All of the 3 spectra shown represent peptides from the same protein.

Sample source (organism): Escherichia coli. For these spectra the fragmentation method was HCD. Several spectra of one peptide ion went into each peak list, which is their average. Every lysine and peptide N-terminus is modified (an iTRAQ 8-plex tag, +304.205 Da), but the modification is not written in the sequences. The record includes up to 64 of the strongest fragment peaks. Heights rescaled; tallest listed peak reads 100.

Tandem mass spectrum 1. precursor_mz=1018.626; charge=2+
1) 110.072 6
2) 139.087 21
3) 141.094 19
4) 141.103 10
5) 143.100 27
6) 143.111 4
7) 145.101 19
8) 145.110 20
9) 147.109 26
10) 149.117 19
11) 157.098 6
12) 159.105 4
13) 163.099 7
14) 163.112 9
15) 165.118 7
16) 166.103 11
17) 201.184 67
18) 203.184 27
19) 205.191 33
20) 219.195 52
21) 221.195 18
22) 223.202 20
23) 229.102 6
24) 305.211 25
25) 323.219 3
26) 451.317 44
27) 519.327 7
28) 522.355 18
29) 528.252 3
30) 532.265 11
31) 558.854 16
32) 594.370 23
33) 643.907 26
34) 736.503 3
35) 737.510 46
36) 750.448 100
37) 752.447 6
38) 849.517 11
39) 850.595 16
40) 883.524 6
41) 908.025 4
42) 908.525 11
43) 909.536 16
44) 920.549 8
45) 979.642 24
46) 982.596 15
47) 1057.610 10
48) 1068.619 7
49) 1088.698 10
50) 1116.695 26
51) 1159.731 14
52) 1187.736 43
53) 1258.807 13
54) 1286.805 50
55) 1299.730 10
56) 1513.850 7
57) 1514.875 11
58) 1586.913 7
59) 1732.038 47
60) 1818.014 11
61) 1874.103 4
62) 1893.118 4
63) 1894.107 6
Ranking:
* KLEHAVPMAK | confident, 99%
Identified fragments:
451.317,y1 +K
522.355,y2 +A
750.448,y4 +PM
849.517,y5 +V
920.549,y6 +A
1057.610,y7 +H
1299.730,y9 +LE
737.510,b1 +K
850.595,b2 +L
979.642,b3 +E
1116.695,b4 +H
1187.736,b5 +A
594.370,b5++
1286.805,b6 +V
643.907,b6++
1514.875,b8 +PM
1088.698,a4
1159.731,a5
1258.807,a6
229.102,PM internal
110.072,Imm-H
305.211,intact tag

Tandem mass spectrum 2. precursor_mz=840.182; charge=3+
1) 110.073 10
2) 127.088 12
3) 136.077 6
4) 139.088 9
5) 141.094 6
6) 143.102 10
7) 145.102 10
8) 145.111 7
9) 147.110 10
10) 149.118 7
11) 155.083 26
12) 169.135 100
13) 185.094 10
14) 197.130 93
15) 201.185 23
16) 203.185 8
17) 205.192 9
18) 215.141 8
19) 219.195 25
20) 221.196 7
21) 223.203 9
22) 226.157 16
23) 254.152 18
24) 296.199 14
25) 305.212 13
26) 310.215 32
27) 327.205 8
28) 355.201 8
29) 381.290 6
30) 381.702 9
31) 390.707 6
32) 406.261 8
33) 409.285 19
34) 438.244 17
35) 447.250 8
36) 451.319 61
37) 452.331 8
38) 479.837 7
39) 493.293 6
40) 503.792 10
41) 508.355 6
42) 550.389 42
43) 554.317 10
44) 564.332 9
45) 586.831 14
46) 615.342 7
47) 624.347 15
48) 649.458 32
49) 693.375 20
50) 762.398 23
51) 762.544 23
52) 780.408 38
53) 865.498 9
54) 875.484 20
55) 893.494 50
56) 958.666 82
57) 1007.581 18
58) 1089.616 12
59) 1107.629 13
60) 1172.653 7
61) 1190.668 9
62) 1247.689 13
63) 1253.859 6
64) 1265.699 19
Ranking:
* TSAESILTTGPVVPVIVVK | confident, 99%
Identified fragments:
451.319,y1 +K
550.389,y2 +V
649.458,y3 +V
762.544,y4 +I
958.666,y6 +PV
479.837,y6++
1253.859,y9 +PVV
406.261,b1 +T
493.293,b2 +S
564.332,b3 +A
693.375,b4 +E
780.408,b5 +S
893.494,b6 +I
1107.629,b8 +LT
1265.699,b10 +TG
762.398,b5-H2O
875.484,b6-H2O
1089.616,b8-H2O
1190.668,b9-H2O
1247.689,b10-H2O
865.498,a6
127.088,GP-CO internal
155.083,GP internal
169.135,PV-CO internal
197.130,PV internal
215.141,LT internal
254.152,GPV internal
296.199,PVV internal
310.215,PVI internal
355.201,TGPV internal
409.285,VPVI internal
508.355,PVIVV internal
305.212,intact tag

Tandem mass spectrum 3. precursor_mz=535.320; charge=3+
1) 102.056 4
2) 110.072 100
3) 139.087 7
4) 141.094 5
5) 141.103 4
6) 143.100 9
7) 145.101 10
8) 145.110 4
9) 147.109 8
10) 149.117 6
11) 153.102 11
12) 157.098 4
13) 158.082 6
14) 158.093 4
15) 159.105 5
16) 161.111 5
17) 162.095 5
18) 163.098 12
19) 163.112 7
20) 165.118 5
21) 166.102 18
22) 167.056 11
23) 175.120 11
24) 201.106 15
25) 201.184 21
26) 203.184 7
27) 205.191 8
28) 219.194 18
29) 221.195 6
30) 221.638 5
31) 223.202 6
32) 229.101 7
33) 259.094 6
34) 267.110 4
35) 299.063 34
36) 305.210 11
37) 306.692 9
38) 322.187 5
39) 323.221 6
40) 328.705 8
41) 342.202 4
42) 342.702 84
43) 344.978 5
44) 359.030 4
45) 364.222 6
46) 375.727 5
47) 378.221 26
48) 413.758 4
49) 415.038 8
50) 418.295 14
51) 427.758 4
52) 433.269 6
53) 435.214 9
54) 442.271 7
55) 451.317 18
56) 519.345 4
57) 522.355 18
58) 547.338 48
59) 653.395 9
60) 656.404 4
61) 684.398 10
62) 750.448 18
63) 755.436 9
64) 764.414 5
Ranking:
* LEHAVPMAK | confident, 99%
Identified fragments:
451.317,y1 +K
522.355,y2 +A
653.395,y3 +M
750.448,y4 +P
375.727,y4++
418.295,b1 +L
547.338,b2 +E
684.398,b3 +H
342.702,b3++
755.436,b4 +A
378.221,b4++
427.758,b5++ +V
519.345,a2
656.404,a3
201.106,PM-CO internal
229.101,PM internal
267.110,EH internal
102.056,Imm-E
110.072,Imm-H
305.210,intact tag

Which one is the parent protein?
KHG/KDPG aldolase (eda, P0A955).

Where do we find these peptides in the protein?
TSAESILTTGPVVPVIVVK (6-24), KLEHAVPMAK (25-34), LEHAVPMAK (26-34).

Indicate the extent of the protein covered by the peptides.
Coverage = 29/213 residues = 14%.